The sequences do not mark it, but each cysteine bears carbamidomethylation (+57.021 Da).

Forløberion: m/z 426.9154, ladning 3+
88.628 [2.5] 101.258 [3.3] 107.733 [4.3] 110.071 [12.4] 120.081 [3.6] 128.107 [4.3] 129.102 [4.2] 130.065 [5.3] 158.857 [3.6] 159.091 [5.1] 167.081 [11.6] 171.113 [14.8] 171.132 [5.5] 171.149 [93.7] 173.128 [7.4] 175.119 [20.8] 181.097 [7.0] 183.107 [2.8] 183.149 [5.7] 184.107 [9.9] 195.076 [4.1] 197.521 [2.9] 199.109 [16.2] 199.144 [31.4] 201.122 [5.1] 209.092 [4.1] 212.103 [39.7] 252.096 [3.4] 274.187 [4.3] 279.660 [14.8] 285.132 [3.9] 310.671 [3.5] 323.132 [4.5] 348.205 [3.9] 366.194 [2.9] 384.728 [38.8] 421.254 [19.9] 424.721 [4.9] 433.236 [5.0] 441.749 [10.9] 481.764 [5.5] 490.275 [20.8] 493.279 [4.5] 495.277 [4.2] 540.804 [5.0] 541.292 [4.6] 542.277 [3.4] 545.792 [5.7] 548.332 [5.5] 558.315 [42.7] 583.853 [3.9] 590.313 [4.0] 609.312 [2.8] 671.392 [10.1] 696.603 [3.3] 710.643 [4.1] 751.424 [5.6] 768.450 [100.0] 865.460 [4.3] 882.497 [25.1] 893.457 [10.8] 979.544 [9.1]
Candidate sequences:
  VVTPNPLHFVR [near certain, 99%]
Theoretical neutral mass: 1277.7244 Da | Mass error: -0.1 ppm | Matched intensity: 82% | Cleavages seen: 9 of 10 | Source protein: Oxidoreductase molybdopterin-binding domain-containing protein (ASPBRDRAFT_173972, A0A1L9UNY7)
Peaks accounted for:
| m/z | ion |
|---|---|
| 110.07 | imm. H |
| 120.08 | imm. F |
| 171.11 | internal-TP-CO |
| 171.15 | a2 |
| 173.13 | internal-VT-CO |
| 175.12 | y1 |
| 181.10 | internal-TP-H2O |
| 184.11 | internal-PN-CO |
| 199.11 | internal-TP |
| 199.14 | b2 |
| 201.12 | internal-VT |
| 212.10 | internal-PN |
| 274.19 | y2 |
| 279.66 | y4²⁺ |
| 285.13 | internal-HF |
| 348.21 | internal-PLH |
| 384.73 | y6²⁺ |
| 421.25 | y3 |
| 433.24 | y7-NH3²⁺ |
| 441.75 | y7²⁺ |
| 481.76 | y8-NH3²⁺ |
| 490.28 | y8²⁺ |
| 493.28 | b5-H2O |
| 540.80 | y9²⁺ |
| 541.29 | y4-NH3 |
| 558.32 | y4 |
| 671.39 | y5 |
| 751.42 | y6-NH3 |
| 768.45 | y6 |
| 865.46 | y7-NH3 |
| 882.50 | y7 |
| 979.54 | y8 |

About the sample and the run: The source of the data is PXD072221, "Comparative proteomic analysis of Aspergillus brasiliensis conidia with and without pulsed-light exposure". Origin (species): Aspergillus brasiliensis CBS 101740. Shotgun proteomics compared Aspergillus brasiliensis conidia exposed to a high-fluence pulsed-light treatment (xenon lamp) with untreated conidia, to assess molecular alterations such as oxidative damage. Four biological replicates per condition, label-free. The sample: strain: CBS 101740; material: conidia; treatment: untreated control; dose: 0 J/cm2. Digested with trypsin. What were the spectra measured on? Q Exactive HF.